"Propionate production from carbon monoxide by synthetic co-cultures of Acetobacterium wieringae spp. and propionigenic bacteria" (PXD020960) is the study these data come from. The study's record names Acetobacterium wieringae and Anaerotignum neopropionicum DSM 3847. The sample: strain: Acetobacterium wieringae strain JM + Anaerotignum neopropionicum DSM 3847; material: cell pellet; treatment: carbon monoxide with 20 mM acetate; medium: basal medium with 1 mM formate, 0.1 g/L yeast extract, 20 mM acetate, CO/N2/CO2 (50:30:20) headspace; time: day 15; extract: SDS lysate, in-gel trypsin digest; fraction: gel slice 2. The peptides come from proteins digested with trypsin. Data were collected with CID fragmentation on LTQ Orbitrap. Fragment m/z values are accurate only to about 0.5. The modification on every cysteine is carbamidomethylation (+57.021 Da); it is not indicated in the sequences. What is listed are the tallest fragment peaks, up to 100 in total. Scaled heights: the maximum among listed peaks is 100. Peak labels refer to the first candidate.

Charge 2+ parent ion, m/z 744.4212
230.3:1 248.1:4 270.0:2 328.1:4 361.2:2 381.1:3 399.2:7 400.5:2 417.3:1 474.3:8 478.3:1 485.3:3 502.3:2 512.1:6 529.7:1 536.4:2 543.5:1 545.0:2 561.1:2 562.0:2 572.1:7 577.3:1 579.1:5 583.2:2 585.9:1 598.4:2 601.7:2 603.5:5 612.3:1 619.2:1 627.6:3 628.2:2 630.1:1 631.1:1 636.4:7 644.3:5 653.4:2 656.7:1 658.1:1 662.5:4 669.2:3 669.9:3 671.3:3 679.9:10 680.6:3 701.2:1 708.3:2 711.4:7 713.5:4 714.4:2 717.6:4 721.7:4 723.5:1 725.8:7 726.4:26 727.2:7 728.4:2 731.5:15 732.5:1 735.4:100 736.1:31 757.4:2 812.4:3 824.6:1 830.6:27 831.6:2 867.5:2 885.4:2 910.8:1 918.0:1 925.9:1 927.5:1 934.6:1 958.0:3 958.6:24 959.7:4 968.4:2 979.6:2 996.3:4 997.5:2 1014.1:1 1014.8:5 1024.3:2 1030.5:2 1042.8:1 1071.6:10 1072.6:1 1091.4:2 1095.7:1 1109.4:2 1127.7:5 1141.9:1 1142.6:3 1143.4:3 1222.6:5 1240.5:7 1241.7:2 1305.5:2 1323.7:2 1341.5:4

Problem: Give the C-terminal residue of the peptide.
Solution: K, that is, lysine.

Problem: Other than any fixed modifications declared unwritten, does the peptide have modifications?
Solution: No, there is none to report.

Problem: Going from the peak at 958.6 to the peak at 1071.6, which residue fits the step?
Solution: Gap of 113.0 observed, consistent with residue mass 113.1 for leucine or isoleucine (L/I).

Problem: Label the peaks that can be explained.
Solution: {"248.1": "y(2)", "328.1": "b(3)-H2O", "361.2": "y(3)", "399.2": "b(4)-H2O", "474.3": "y(4)", "536.4": "y(9) 2+", "572.1": "y(10) 2+", "603.5": "y(5)", "679.9": "y(12) 2+", "713.5": "y(6)-H2O", "731.5": "y(6)", "732.5": "y(6) 13C", "735.4": "p-H2O 2+", "812.4": "y(7)-H2O", "830.6": "y(7)", "831.6": "y(7) 13C", "958.6": "y(8)", "959.7": "y(8) 13C", "1071.6": "y(9)", "1072.6": "y(9) 13C", "1127.7": "b(10)", "1222.6": "b(11)-H2O"}

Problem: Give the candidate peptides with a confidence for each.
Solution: ESEALKVQELLTK 0.99

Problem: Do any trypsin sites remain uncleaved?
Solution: Missed after K6; count 1.

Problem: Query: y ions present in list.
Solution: y2, y3, y4, y5, y6, y7, y8, y9, y10 and y12.

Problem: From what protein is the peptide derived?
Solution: Iron-only hydrogenase system regulator (LNN31_14310, A0ABY6HBT3, Acetobacterium wieringae), residues 13 to 25; number of other genes with the same peptide: 2.